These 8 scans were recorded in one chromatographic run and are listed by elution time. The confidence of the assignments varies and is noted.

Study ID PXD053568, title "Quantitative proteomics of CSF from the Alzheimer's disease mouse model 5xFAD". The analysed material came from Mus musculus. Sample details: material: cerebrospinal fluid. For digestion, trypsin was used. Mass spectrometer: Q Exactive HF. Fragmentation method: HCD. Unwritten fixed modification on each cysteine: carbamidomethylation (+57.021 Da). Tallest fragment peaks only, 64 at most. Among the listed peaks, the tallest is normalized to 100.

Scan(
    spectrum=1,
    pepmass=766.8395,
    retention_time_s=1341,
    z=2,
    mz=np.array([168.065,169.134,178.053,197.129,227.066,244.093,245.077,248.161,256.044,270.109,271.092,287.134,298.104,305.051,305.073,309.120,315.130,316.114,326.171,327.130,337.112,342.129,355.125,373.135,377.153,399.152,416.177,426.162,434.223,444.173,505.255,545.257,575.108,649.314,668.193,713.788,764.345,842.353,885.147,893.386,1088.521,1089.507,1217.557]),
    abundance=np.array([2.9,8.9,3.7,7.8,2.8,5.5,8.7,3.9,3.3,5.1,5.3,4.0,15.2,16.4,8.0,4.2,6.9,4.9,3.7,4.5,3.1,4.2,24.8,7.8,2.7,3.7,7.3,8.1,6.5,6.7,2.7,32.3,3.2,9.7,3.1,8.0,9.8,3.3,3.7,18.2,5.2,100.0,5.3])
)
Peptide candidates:
* EDAGAPVEDSQGQ[Deamidated]TK (probable)
Modified residues: deamidation on Q13 | Share of listed intensity explained: 75% | Protein: Secretogranin-1 (Chgb, P16014) | Taxon: Mus musculus | Measured neutral mass: 1531.664 Da
Peak labels: 248.161 is y2 +TK | 434.223 is y4 +GQ[Deamidated] | 649.314 is y6 +SQ | 764.345 is y7 +D | 893.386 is y8 +E | 1089.507 is y10 +PV | 545.257 is y10++ | 1217.557 is y12 +GA | 245.077 is b2 +ED | 316.114 is b3 +A | 373.135 is b4 +G | 444.173 is b5 +A | 227.066 is b2-H2O | 298.104 is b3-H2O | 355.125 is b4-H2O | 426.162 is b5-H2O | 416.177 is a5 | 169.134 is internal-PV-CO | 197.129 is internal-PV | 244.093 is internal-DAG | 315.130 is internal-QGQ[Deamidated] | 326.171 is internal-PVE

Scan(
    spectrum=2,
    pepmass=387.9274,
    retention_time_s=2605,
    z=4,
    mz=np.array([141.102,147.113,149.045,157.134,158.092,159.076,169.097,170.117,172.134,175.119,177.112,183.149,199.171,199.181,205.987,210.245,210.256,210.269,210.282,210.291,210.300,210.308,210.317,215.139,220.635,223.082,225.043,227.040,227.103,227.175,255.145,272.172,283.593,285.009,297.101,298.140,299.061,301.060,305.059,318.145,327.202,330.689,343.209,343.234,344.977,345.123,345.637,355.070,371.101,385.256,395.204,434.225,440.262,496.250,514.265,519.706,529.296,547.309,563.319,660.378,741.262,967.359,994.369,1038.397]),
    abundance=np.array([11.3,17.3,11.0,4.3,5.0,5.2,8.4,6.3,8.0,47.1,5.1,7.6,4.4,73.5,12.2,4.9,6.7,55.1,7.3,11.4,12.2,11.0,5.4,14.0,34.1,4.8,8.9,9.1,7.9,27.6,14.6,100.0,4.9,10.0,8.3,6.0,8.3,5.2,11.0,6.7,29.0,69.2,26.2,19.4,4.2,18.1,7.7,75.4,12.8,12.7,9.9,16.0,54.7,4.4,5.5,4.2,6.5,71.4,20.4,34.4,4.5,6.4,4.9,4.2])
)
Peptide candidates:
* ILTGSSEPEAAPAPR plus an iron(III) ion in place of three protons (+52.911 Da), site not determined (probable)
Protein: ProSAAS (Pcsk1n, Q9QXV0) | Taxon: Mus musculus | Measured neutral mass: 1547.680 Da
Peak labels: 175.119 is y1 +R | 272.172 is y2 +P | 343.209 is y3 +A | 440.262 is y4 +P | 220.635 is y4++ | 227.175 is b2 +IL | 741.262 is b7 | 967.359 is b9 +PE | 1038.397 is b10 +A | 158.092 is y1-NH3 | 255.145 is y2-NH3 | 199.181 is a2 | 298.140 is internal-PEA

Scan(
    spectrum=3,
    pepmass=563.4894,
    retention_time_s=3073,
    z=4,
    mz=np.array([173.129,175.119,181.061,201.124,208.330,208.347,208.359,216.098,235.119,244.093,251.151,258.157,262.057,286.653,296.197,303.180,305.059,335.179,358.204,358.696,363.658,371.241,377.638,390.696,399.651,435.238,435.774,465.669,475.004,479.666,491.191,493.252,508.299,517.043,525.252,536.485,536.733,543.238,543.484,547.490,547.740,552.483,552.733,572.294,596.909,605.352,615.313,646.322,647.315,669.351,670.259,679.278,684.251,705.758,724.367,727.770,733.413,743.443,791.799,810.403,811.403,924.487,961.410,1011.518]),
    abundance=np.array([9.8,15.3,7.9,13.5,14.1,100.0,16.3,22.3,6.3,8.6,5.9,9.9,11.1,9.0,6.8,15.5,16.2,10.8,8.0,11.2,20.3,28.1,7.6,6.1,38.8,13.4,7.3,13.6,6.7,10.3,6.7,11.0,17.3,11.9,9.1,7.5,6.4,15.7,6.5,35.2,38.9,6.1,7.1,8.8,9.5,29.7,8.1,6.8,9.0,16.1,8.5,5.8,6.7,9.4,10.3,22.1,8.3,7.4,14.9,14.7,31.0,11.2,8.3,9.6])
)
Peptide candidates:
* SQTNLTDCPFHDQPHLM[Oxidation]R + a calcium ion in place of two protons (+37.947 Da) (site open) (probable)
Protein: Cystatin-C (Cst3, P21460) | Taxon: Mus musculus | Measured neutral mass: 2249.928 Da
Peak labels: 175.119 is y1 +R | 435.238 is y3 +LM[Oxidation] | 572.294 is y4 +H | 286.653 is y4++ | 669.351 is y5 +P | 335.179 is y5++ | 525.252 is y8++ +HDQ | 647.315 is y10++ +PF | 216.098 is b2 +SQ | 670.259 is b11++ | 727.770 is b12++ +D | 791.799 is b13++ +Q | 258.157 is y2-CH4SO | 371.241 is y3-CH4SO | 508.299 is y4-CH4SO | 605.352 is y5-CH4SO | 303.180 is y5-CH4SO++ | 733.413 is y6-CH4SO | 390.696 is y6-NH3++ | 493.252 is y8-CH4SO++ | 615.313 is y10-CH4SO++ | 547.490 is precursor-CH4SO++++ | 547.740 is precursor-CH4SO++++ 13C

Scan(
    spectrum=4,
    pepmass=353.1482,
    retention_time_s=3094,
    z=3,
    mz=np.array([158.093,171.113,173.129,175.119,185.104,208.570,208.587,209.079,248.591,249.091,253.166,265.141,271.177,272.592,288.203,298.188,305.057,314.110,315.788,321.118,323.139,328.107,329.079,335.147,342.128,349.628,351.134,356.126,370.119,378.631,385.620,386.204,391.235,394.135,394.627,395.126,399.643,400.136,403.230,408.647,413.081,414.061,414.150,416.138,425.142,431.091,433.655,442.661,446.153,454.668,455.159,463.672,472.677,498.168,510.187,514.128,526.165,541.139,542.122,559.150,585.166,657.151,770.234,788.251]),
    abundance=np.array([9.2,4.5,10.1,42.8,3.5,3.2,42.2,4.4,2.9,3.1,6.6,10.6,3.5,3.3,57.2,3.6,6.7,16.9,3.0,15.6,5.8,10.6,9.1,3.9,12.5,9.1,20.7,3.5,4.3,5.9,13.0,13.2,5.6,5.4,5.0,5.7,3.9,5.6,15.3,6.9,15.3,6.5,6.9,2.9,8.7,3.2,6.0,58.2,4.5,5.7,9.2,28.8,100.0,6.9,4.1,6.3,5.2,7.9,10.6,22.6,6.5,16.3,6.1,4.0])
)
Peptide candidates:
* LGADMEDLR with a calcium ion in place of two protons (+37.947 Da) (unlocalised) (probable)
Protein: Apolipoprotein E (Apoe, P08226) | Taxon: Mus musculus | Measured neutral mass: 1056.423 Da
Peak labels: 175.119 is y1 +R | 288.203 is y2 +L | 403.230 is y3 +D | 351.134 is y5++ +ME[Cation:Ca] | 408.647 is y6++ +D | 472.677 is y8++ +GA | 171.113 is b2 +LG | 770.234 is b7 | 158.093 is y1-NH3 | 271.177 is y2-NH3 | 386.204 is y3-NH3 | 342.128 is y5-H2O++ | 399.643 is y6-H2O++ | 400.136 is y6-NH3++ | 463.672 is y8-H2O++

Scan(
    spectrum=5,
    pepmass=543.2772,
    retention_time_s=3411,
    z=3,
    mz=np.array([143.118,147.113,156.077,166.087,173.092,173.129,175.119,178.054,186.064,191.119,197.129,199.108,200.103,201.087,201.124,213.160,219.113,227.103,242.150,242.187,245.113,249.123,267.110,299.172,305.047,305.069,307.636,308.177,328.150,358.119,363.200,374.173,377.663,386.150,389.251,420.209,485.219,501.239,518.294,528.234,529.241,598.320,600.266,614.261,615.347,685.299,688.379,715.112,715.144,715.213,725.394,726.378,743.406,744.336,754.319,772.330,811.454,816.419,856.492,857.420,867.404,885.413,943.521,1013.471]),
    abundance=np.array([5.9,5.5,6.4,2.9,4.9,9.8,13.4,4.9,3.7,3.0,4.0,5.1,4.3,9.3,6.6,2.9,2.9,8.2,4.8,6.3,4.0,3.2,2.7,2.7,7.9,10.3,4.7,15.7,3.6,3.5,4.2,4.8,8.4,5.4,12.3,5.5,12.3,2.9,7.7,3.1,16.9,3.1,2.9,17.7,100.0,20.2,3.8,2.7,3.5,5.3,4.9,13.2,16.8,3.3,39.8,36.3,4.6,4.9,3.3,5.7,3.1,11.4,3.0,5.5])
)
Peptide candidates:
* M[Oxidation]QQVE[Dehydrated]ASLQPETLR (uncertain)
Measured neutral mass: 1626.810 Da
Peak labels: 175.119 is y1 +R | 389.251 is y3 +TL | 518.294 is y4 +E | 615.347 is y5 +P | 308.177 is y5++ | 743.406 is y6 +Q | 856.492 is y7 +L | 943.521 is y8 +S | 614.261 is b5 | 685.299 is b6 +A | 772.330 is b7 +S | 885.413 is b8 +L | 1013.471 is b9 +Q | 598.320 is y5-NH3 | 299.172 is y5-H2O++ | 725.394 is y6-H2O | 726.378 is y6-NH3 | 363.200 is y6-H2O++ | 386.150 is b3-H2O | 485.219 is b4-H2O | 754.319 is b7-H2O | 867.404 is b8-H2O | 744.336 is a7 | 857.420 is a8 | 173.129 is internal-SL-CO | 199.108 is internal-PE-CO | 201.124 is internal-SL | 227.103 is internal-PE | 242.150 is internal-LQ | 328.150 is internal-PET

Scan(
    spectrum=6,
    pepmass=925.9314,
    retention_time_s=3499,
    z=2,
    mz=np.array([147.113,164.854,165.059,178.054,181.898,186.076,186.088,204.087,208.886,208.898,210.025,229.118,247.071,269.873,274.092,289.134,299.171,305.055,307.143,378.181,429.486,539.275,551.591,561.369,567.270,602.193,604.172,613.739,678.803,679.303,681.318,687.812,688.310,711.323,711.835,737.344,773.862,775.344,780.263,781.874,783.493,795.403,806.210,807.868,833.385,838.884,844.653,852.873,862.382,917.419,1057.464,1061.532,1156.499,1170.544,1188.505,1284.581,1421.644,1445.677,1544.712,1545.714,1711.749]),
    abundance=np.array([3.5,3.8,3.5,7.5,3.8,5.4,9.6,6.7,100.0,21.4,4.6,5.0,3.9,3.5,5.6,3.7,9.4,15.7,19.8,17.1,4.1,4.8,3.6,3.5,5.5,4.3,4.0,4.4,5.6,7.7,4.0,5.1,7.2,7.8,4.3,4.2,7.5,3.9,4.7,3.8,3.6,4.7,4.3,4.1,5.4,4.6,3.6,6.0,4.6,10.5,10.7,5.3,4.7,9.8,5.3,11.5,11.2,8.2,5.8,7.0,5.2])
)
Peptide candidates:
* ANLMHNLGGEEVSVACK with a sodium ion in place of a proton (+21.982 Da) (unlocalised) (probable)
Protein: Alpha-2-HS-glycoprotein (Ahsg, P29699) | Taxon: Mus musculus | Measured neutral mass: 1849.848 Da
Peak labels: 147.113 is y1 +K | 307.143 is y2 +C | 378.181 is y3 +A | 1057.464 is y10 | 1170.544 is y11 +L | 1284.581 is y12 +N | 1421.644 is y13 +H | 711.323 is y13++ | 833.385 is y15++ +LM | 186.088 is b2 +AN | 299.171 is b3 +L | 567.270 is b5 +MH | 681.318 is b6 +N | 1188.505 is b11 | 687.812 is b13++ +VS | 737.344 is b14++ +V | 1544.712 is b15 +A | 852.873 is b16++ +C | 289.134 is y2-H2O | 678.803 is b13-H2O++ | 679.303 is b13-NH3++ | 539.275 is a5 | 917.419 is precursor-NH3++ | 688.310 is b13++ 13C | 1545.714 is b15 13C

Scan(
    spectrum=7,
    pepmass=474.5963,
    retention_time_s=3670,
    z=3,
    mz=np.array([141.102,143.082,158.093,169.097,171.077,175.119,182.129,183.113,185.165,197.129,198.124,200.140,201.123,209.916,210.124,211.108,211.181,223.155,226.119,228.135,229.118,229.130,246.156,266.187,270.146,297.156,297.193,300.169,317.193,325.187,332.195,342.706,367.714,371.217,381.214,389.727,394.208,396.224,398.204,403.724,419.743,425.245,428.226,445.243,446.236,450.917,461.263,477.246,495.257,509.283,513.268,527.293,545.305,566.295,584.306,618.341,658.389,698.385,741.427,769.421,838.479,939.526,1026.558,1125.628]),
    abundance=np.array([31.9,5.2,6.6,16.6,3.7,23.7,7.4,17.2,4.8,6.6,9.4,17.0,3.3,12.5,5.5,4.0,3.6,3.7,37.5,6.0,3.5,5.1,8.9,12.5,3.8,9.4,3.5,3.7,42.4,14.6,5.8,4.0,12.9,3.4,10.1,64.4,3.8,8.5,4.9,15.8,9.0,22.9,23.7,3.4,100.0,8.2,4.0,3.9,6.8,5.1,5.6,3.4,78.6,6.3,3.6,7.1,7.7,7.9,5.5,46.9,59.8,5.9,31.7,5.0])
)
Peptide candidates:
* APQVSTPT[Dehydrated]LVEAAR (probable)
Modified residues: dehydration on T8 | Share of listed intensity explained: 68% | Protein: Albumin (Alb, P07724) | Taxon: Mus musculus | Measured neutral mass: 1420.767 Da
Peak labels: 175.119 is y1 +R | 246.156 is y2 +A | 317.193 is y3 +A | 446.236 is y4 +E | 545.305 is y5 +V | 658.389 is y6 +L | 741.427 is y7 +T[Dehydrated] | 371.217 is y7++ | 838.479 is y8 +P | 419.743 is y8++ | 939.526 is y9 +T | 1026.558 is y10 +S | 1125.628 is y11 +V | 450.917 is y13+++ +PQ | 169.097 is b2 +AP | 297.156 is b3 +Q | 396.224 is b4 +V | 584.306 is b6 +ST | 158.093 is y1-NH3 | 229.130 is y2-NH3 | 300.169 is y3-NH3 | 428.226 is y4-H2O | 527.293 is y5-H2O | 461.263 is y9-H2O++ | 618.341 is y12-H2O++ | 566.295 is b6-H2O | 141.102 is a2 | 143.082 is internal-AA | 197.129 is internal-T[Dehydrated]L | 198.124 is internal-PQ-CO | 200.140 is internal-QV-CO | 201.123 is internal-VE-CO | 211.108 is internal-VE-H2O | 226.119 is internal-PQ | 228.135 is internal-QV | 229.118 is internal-VE | 325.187 is internal-PQV | 513.268 is internal-PQVST

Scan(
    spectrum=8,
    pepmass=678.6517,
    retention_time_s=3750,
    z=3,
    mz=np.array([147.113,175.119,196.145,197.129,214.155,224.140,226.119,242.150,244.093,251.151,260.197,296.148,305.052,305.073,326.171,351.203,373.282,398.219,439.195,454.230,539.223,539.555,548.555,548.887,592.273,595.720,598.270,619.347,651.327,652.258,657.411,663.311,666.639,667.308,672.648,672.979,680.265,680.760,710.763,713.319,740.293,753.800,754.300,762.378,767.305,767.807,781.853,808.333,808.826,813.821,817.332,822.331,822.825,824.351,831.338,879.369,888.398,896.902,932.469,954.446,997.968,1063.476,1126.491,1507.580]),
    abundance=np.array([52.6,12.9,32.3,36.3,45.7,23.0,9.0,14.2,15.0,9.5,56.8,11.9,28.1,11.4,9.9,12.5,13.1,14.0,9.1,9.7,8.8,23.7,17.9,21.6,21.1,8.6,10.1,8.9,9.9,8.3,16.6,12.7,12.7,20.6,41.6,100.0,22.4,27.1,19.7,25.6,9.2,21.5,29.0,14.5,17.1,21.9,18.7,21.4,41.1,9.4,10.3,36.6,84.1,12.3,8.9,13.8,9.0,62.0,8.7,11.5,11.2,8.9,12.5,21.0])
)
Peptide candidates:
* QLTEHAVEGDCDFHILK + a sodium ion in place of a proton (+21.982 Da) (site open) (probable)
Protein: Alpha-2-HS-glycoprotein (Ahsg, P29699) | Taxon: Mus musculus | Measured neutral mass: 2032.933 Da
Peak labels: 147.113 is y1 +K | 260.197 is y2 +L | 373.282 is y3 +I | 657.411 is y5 +FH | 954.446 is y7 +CD[Cation:Na] | 1126.491 is y9 +GD | 713.319 is y12++ +AVE | 781.853 is y13++ +H | 896.902 is y15++ +TE | 598.270 is y15+++ | 242.150 is b2 +QL | 831.338 is b14++ | 888.398 is y15-NH3++ | 224.140 is b2-H2O | 326.171 is b3-NH3 | 454.230 is b4-H2O | 592.273 is b5-NH3 | 296.148 is b5-H2O++ | 663.311 is b6-NH3 | 762.378 is b7-NH3 | 1063.476 is b10-NH3 | 680.265 is b12-H2O++ | 680.760 is b12-NH3++ | 1507.580 is b13-NH3 | 753.800 is b13-H2O++ | 754.300 is b13-NH3++ | 822.331 is b14-H2O++ | 822.825 is b14-NH3++ | 879.369 is b15-NH3++ | 214.155 is a2 | 672.648 is precursor-H2O+++ | 672.979 is precursor-NH3+++ | 251.151 is internal-HI | 398.219 is internal-FHI | 439.195 is internal-TEHA